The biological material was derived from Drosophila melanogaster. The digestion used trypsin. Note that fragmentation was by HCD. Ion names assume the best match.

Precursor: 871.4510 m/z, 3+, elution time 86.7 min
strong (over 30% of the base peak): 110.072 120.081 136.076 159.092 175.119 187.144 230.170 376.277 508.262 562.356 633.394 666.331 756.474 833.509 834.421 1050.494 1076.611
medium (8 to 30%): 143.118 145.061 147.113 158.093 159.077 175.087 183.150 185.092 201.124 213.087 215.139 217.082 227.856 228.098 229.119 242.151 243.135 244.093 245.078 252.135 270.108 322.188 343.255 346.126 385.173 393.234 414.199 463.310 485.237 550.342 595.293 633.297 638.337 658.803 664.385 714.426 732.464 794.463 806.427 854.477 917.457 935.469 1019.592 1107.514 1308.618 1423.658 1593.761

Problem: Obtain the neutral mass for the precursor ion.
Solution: The calculation (m/z − 1.00728) × 3 returns 2611.331 Da.

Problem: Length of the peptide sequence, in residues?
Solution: The peptide is 21 residues long.

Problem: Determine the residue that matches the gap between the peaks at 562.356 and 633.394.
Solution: Spacing 71.038 -> alanine (A), residue mass 71.037.

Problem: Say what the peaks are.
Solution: 376.277 (y1 +K(tmt)) | 562.356 (y2 +W) | 633.394 (y3 +A) | 732.464 (y4 +V) | 833.509 (y5 +T) | 1019.592 (y6 +W) | 1076.611 (y7 +G) | 393.234 (b1 +(tmt)-Y) | 508.262 (b2 +D) | 595.293 (b3 +S) | 666.331 (b4 +A) | 834.421 (b6 +PA) | 935.469 (b7 +T) | 1050.494 (b8 +D) | 1107.514 (b9 +G) | 1423.658 (b13) | 1593.761 (b15 +LG) | 917.457 (b7-H2O) | 638.337 (a4) | 806.427 (a6) | 145.061 (int GS) | 159.077 (int SA) | 201.124 (int TV) | 217.082 (int TD) | 242.151 (int ALG) | 385.173 (int PATD) | 136.076 (immonium Y) | 159.092 (immonium W) | 230.170 (tag ion)

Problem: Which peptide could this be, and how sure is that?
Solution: {"(tmt)-YDSAPATDGSGTALGWTVAWK(tmt)": "99%"}

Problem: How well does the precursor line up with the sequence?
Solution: Error in ppm: -0.5 (calculated m/z 871.4514).

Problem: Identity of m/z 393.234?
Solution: m/z 393.234 = b1; the first residue (Y), charge 1+.

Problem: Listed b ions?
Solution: b1, b2, b3, b4, b6, b7, b8, b9, b13 and b15.

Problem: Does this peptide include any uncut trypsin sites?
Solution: The peptide contains none.